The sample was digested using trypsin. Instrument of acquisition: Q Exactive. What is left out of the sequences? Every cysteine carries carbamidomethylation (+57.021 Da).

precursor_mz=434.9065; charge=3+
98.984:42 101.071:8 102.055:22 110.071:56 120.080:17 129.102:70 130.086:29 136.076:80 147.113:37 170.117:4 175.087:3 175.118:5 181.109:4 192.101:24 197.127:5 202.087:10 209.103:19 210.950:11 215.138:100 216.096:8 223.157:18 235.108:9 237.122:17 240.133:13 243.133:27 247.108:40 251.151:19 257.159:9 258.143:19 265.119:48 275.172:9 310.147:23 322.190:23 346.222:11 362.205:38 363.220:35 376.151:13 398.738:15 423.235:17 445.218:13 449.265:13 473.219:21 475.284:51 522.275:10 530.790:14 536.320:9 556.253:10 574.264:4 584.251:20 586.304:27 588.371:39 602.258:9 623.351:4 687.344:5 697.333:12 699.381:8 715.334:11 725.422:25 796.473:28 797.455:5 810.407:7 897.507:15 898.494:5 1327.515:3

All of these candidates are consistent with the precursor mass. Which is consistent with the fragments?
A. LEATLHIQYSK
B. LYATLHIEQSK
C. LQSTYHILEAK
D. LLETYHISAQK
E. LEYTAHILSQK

E fits best.

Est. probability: 0.99
Explained peaks: 215.138 -> a2, 136.076 -> imm(Y), 129.102 -> y1-H2O, 110.071 -> imm(H), 475.284 -> y4, 265.119 -> YT internal, 247.108 -> YT-H2O internal, 588.371 -> y5, 362.205 -> y3, 147.113 -> y1, 363.220 -> y6++, 130.086 -> y1-NH3, 796.473 -> y7, 586.304 -> y10-H2O++, 243.133 -> b2, 725.422 -> y6, 322.190 -> AHI internal, 102.055 -> imm(E), 258.143 -> y2-NH3, 209.103 -> AH internal, 251.151 -> HI internal, 223.157 -> HI-CO internal, 423.235 -> TAHI internal, 237.122 -> YT-CO internal, 398.738 -> y7++, 897.507 -> y8, 530.790 -> y9++, 449.265 -> y8++, 697.333 -> b6-H2O, 715.334 -> b6, 522.275 -> y9-NH3++, 275.172 -> y2, 257.159 -> y2-H2O, 101.071 -> imm(Q), 216.096 -> SQ internal, 810.407 -> b7-H2O, 687.344 -> a6, 181.109 -> AH-CO internal